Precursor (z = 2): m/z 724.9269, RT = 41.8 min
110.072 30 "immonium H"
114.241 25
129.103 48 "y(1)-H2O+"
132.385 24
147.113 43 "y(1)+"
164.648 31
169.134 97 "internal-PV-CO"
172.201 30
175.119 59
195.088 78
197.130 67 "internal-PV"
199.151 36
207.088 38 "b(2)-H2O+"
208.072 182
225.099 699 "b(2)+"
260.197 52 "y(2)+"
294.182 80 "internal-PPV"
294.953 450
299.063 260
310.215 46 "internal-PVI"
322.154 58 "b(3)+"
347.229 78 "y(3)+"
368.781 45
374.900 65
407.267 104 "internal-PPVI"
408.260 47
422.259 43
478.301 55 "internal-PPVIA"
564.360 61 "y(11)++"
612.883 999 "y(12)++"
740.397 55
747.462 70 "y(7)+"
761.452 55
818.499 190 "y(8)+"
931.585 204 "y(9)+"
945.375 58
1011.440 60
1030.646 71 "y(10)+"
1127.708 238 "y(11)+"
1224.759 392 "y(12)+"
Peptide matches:
- SHPPVIATTVVSLK (99%)
Calculated mass: 1447.8399 Da | Precursor error: -0.4 ppm | Intensity explained: 70% | Cleavages seen: 9 of 13 | Source protein: Dual specificity protein phosphatase 10 (DUSP10, Q9Y6W6) | Protein's organism: Homo sapiens | Precursor neutral mass: 1447.839 Da | Stretches of unproven order: S1-H2, T8-V11

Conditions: Taxonomy: Homo sapiens. The fragments were produced by HCD.